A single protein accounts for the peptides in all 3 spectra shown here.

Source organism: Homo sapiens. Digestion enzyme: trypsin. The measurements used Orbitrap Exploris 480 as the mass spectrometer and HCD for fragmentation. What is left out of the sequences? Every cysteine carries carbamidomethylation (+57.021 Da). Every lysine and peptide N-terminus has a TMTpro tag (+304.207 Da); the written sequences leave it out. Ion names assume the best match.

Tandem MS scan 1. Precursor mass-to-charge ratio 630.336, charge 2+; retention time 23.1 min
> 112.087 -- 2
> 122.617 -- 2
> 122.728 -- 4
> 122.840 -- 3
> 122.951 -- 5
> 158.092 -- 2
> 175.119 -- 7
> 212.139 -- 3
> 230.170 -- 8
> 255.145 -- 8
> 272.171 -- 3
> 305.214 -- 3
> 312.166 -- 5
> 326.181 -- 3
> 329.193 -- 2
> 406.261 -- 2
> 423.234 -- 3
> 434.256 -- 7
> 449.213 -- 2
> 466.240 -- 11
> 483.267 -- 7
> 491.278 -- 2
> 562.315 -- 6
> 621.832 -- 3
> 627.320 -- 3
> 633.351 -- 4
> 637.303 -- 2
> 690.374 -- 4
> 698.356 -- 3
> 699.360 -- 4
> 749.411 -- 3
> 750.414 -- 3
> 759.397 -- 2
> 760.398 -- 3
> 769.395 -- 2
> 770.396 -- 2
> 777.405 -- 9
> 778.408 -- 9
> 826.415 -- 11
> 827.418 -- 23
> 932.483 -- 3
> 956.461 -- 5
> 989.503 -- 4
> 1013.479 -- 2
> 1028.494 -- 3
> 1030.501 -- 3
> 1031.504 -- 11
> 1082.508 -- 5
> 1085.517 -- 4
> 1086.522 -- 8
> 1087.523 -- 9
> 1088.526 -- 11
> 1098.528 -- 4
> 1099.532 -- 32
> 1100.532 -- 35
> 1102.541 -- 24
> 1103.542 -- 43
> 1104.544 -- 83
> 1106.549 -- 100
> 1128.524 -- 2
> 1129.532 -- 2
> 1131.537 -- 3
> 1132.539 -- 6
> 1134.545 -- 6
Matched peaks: {"175.119": "y1 +R", "272.171": "y2 +P", "329.193": "y3 +G", "483.267": "y5 +PG", "627.320": "y7 +GS", "698.356": "y8 +A", "769.395": "y9 +A", "826.415": "y10 +G", "434.256": "b1 +E", "491.278": "b2 +G", "562.315": "b3 +A", "633.351": "b4 +A", "690.374": "b5 +G", "777.405": "b6 +S", "158.092": "y1-NH3", "255.145": "y2-NH3", "312.166": "y3-NH3", "466.240": "y5-NH3", "759.397": "b6-H2O", "406.261": "a1", "749.411": "a6", "112.087": "Imm-R-NH3", "305.214": "intact tag"}
Call: EGAAGSPGGPR
Reliability: 99%
Lower-ranked matches: none

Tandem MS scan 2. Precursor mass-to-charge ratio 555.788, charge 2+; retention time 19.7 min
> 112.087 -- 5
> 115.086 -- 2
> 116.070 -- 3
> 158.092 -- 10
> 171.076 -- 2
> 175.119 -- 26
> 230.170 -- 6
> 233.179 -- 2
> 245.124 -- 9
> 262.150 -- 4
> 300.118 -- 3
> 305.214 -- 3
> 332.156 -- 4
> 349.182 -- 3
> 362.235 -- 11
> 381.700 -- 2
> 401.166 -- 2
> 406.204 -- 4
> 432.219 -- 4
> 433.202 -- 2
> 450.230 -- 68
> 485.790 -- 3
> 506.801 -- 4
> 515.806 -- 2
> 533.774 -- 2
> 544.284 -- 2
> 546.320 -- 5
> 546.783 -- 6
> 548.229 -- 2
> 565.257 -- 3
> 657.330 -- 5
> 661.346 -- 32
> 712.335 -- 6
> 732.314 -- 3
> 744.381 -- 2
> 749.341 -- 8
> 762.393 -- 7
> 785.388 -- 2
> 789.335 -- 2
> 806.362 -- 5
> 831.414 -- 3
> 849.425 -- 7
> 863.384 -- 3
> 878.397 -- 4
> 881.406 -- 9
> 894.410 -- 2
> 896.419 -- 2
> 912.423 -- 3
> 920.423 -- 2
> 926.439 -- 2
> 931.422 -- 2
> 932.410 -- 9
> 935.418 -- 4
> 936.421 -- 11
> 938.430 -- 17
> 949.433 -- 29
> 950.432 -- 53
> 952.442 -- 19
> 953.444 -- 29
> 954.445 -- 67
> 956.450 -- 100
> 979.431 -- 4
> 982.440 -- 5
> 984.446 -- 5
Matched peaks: {"175.119": "y1 +R", "262.150": "y2 +S", "349.182": "y3 +S", "450.230": "y4 +T", "565.257": "y5 +D", "749.341": "y7 +PS", "362.235": "b1 +G", "546.320": "b3 +PS", "661.346": "b4 +D", "762.393": "b5 +T", "849.425": "b6 +S", "158.092": "y1-NH3", "245.124": "y2-NH3", "332.156": "y3-NH3", "432.219": "y4-H2O", "433.202": "y4-NH3", "548.229": "y5-NH3", "732.314": "y7-NH3", "744.381": "b5-H2O", "831.414": "b6-H2O", "546.783": "prec-H2O++", "300.118": "int. PSD", "401.166": "int. PSDT", "112.087": "Imm-R-NH3", "305.214": "intact tag"}
Call: GPSDTSSR
Reliability: 99%
Lower-ranked matches: none

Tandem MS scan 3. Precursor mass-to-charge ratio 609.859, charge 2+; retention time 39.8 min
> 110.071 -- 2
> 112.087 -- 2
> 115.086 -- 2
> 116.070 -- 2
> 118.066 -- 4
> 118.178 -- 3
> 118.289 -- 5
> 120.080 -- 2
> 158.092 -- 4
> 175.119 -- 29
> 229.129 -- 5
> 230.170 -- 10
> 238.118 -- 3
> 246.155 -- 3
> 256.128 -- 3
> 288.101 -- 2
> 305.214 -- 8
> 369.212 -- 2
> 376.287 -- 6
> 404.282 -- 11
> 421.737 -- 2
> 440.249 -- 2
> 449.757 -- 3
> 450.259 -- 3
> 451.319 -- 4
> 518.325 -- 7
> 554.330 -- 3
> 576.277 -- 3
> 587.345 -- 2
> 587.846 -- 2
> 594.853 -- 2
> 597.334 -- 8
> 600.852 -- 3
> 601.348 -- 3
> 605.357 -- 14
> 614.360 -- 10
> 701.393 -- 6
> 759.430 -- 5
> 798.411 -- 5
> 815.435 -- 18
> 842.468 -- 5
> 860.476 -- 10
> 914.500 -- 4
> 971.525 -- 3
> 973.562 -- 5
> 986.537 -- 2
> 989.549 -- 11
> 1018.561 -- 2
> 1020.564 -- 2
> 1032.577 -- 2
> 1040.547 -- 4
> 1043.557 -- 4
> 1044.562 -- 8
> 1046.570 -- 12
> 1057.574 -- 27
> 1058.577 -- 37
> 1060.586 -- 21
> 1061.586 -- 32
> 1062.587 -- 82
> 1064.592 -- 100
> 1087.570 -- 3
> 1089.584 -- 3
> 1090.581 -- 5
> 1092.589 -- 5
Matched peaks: {"175.119": "y1 +R", "246.155": "y2 +A", "614.360": "y6", "701.393": "y7 +S", "815.435": "y8 +N", "404.282": "b1 +V", "518.325": "b2 +N", "605.357": "b3 +S", "759.430": "b5 +PG", "860.476": "b6 +T", "973.562": "b7 +L", "158.092": "y1-NH3", "229.129": "y2-NH3", "597.334": "y6-NH3", "798.411": "y8-NH3", "587.345": "b3-H2O", "842.468": "b6-H2O", "376.287": "a1", "600.852": "prec-H2O++", "601.348": "prec-NH3++", "238.118": "int. PGT-H2O", "256.128": "int. PGT", "369.212": "int. PGTL", "440.249": "int. PGTLA", "112.087": "Imm-R-NH3", "305.214": "intact tag"}
Call: VNSPGTLAR
Reliability: 99%
Lower-ranked matches: none

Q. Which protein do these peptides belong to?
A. Smoothelin (SMTN, P53814).

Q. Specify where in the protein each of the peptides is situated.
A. GPSDTSSR (385-392), VNSPGTLAR (512-520), EGAAGSPGGPR (774-784).

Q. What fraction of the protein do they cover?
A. They cover 3% of the protein, 28 of its 917 residues.